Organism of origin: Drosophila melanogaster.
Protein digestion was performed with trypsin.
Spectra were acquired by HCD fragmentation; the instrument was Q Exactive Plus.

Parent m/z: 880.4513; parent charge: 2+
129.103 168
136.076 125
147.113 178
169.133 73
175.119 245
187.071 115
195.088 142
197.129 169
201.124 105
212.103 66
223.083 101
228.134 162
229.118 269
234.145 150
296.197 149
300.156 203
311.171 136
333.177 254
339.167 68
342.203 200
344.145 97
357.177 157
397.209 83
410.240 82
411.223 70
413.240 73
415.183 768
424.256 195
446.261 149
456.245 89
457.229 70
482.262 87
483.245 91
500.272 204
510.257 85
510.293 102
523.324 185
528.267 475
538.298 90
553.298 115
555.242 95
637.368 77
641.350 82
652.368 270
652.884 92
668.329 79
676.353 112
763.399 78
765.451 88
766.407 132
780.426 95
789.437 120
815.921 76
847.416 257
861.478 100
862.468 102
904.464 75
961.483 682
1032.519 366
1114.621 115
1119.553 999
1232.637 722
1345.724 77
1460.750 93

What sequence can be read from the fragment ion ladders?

Neutral mass 1758.888 Da (precursor m/z 880.4513, 2+).

Take water plus a proton (19.018) as the start and read the y series from the C-terminus:
y1 147.113: +128.095 = K
y(n) 333.177: +186.064 = a gap, perhaps W, or A + D, or E + G
y(n) 446.261: +113.084 = L/I
y(n) 676.353: +230.092 = a gap, perhaps E + T, or M + V
y(n) 789.437: +113.084 = L/I
y(n) 904.464: +115.027 = D
y(n) 961.483: +57.019 = G
y(n) 1032.519: +71.036 = A
y(n) 1119.553: +87.034 = S
y(n) 1232.637: +113.084 = L/I
y(n) 1345.724: +113.087 = L/I
y(n) 1460.750: +115.026 = D
From: last y ion; to: whole peptide (MH+); difference: 299.15 = a gap, perhaps L/I + W

b series | from N-terminus | start H+ (1.007):
b(n) 187.071: +186.064 = a gap, perhaps W, or A + D, or E + G
b(n) 300.156: +113.085 = L/I
b(n) 415.183: +115.027 = D
b(n) 528.267: +113.084 = L/I
b(n) 641.350: +113.083 = L/I

From these steps alone: [186.064]LDLLSAGDL[230.092]L[186.064]K. Read L as L or I.

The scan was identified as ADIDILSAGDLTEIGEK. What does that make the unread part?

AD accounts for the 186.064 gap (calc. 186.064).
TE accounts for the 230.092 gap (calc. 230.090).
GE accounts for the 186.064 gap (calc. 186.064).
Peptide mass: 1758.889 Da (calculated).

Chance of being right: 99%
Peak annotations: 129.10: y1-18, 147.11: y1, 187.07: b2, 201.12: int. LS, 229.12: int. DI, 300.16: b3, 333.18: y3, 342.20: int. IDI, 344.15: int. DID, 357.18: int. AGDL, 415.18: b4, 446.26: y4, 457.23: int. DIDI, 500.27: a5, 510.26: b5-18, 528.27: b5, 641.35: b6, 676.35: y6, 789.44: y7, 904.46: y8, 961.48: y9, 1032.52: y10, 1119.55: y11, 1232.64: y12, 1345.72: y13, 1460.75: y14